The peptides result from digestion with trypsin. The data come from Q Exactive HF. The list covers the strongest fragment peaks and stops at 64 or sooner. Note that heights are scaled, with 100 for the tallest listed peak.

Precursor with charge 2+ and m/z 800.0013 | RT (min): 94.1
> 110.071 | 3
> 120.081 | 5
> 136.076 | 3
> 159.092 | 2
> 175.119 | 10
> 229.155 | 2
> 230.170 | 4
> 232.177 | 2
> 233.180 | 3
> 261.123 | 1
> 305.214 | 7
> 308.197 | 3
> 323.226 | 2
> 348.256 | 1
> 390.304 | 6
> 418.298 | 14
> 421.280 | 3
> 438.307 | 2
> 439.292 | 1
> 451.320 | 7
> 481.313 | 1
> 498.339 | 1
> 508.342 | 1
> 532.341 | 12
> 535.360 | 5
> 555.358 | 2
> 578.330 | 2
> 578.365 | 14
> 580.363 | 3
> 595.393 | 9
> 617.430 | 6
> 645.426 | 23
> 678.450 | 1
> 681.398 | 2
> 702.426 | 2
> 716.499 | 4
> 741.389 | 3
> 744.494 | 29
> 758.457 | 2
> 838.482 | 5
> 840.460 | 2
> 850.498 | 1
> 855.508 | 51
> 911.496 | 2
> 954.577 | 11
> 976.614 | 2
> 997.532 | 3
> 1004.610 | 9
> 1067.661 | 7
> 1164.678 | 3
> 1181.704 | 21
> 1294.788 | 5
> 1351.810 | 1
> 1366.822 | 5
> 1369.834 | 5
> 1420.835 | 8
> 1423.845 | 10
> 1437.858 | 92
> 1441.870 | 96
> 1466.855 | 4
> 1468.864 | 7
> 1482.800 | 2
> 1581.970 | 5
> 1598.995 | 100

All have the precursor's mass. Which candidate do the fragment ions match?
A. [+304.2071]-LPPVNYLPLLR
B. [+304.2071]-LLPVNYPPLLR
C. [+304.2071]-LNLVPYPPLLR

Best fit: C

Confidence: 99%
Peak labels: Imm-Y = 136.076, y1 = 175.119, whole tag = 305.214, internal-PPL = 308.197, a1 = 390.304, b1 = 418.298, internal-PPLL = 421.280, y4-17 = 481.313, y4 = 498.339, b2 = 532.341, y5-17 = 578.365, y5 = 595.393, a3 = 617.430, b3 = 645.426, internal-PYPPLL = 681.398, a4 = 716.499, b4 = 744.494, y6 = 758.457, y7-17 = 838.482, y7 = 855.508, y8 = 954.577, a6 = 976.614, b6 = 1004.610, y9 = 1067.661, y10-17 = 1164.678, y10 = 1181.704, p = 1598.995